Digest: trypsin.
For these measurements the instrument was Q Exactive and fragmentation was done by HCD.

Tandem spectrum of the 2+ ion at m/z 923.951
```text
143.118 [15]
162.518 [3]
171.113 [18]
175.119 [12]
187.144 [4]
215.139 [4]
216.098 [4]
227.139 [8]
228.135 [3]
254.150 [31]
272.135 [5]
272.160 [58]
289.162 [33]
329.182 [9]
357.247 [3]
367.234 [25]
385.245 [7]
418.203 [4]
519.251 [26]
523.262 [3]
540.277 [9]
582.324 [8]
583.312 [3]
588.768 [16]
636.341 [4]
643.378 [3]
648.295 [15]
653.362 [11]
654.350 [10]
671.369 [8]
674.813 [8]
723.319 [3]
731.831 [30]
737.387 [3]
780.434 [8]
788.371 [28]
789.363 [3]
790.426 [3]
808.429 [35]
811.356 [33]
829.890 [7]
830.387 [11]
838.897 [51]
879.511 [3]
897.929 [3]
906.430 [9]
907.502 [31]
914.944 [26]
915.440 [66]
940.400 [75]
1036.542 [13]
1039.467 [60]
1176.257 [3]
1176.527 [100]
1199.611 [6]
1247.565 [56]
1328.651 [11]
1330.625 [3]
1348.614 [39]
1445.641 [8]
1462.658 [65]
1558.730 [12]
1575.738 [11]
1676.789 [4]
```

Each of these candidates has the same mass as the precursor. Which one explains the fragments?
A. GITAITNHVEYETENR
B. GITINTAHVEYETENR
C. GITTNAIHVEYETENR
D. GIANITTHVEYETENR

Pick B, GITINTAHVEYETENR.

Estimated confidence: 0.99
Assignments: 1176.527 y9 | 940.400 y7 | 915.440 precursor-17(2+) | 1462.658 y12 | 1039.467 y8 | 272.160 b3 | 1247.565 y10 | 838.897 y14(2+) | 1348.614 y11 | 808.429 b8 | 289.162 y2 | 811.356 y6 | 907.502 b9 | 254.150 b3-18 | 731.831 y12(2+) | 788.371 y13(2+) | 914.944 precursor-18(2+) | 519.251 y4 | 367.234 b4-18 | 171.113 b2 | 588.768 y9(2+) | 143.118 a2 | 648.295 y5 | 1036.542 b10 | 175.119 y1 | 1558.730 b14 | 830.387 y14-17(2+) | 653.362 b7-18 | 1328.651 b12 | 1575.738 y13 | 654.350 b7-17 | 329.182 int TIN | 780.434 a8 | 582.324 b6-18 | 674.813 y11(2+) | 1445.641 y12-17 | 671.369 b7 | 385.245 b4 | 829.890 y14-18(2+) | 1199.611 b11 | 272.135 y2-17 | 187.144 int IT-28 | 215.139 int IT | 1676.789 y14 | 418.203 y3 | 216.098 int NT | 357.247 a4 | 723.319 y12-17(2+) | 583.312 b6-17 | 790.426 b8-18 | 643.378 a7 | 228.135 int IN